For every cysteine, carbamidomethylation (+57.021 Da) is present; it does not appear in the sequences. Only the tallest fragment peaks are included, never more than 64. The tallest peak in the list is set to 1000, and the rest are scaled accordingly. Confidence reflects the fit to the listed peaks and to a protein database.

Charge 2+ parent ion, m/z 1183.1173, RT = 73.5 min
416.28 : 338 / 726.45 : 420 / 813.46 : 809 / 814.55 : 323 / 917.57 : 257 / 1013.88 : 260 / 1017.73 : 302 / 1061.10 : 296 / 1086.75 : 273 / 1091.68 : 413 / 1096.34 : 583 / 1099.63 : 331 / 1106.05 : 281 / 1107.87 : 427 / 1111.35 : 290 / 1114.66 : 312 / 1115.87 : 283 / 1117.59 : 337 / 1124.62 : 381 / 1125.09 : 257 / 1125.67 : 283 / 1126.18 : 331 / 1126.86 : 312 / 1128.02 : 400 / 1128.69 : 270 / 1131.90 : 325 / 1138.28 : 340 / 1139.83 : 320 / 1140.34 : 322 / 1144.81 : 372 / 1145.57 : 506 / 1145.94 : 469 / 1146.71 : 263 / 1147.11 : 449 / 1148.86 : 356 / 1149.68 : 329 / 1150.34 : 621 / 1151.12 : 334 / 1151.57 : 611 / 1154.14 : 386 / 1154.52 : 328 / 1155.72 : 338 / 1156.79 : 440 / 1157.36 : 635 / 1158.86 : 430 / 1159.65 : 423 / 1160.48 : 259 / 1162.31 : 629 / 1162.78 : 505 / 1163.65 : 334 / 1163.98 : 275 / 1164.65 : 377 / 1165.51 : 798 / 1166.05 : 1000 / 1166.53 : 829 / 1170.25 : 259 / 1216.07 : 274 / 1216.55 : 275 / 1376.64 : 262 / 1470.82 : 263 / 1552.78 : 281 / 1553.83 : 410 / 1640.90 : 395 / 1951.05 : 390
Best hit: RTETPLDVLVCNAAVYFPTAK
Probability: 60%
Runners-up: something unlisted, probability 40%
Interpreted peaks:
- y4+, 416.28
- y6+, 726.45
- b7+, 813.46
- b7+ isotope, 814.55
- b10+, 1124.62
- y14+, 1552.78

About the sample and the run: The sample material stems from Arabidopsis thaliana. Experimental condition: strain: Col-0; material: seedlings; time: 12 days growth; extract: Strep-Tactin affinity purification of TST-AGO1 complexes. The peptides come from proteins digested with trypsin. Spectra were acquired by CID fragmentation; the instrument was Orbitrap Fusion. MS2 resolution: low (0.5 m/z tolerance).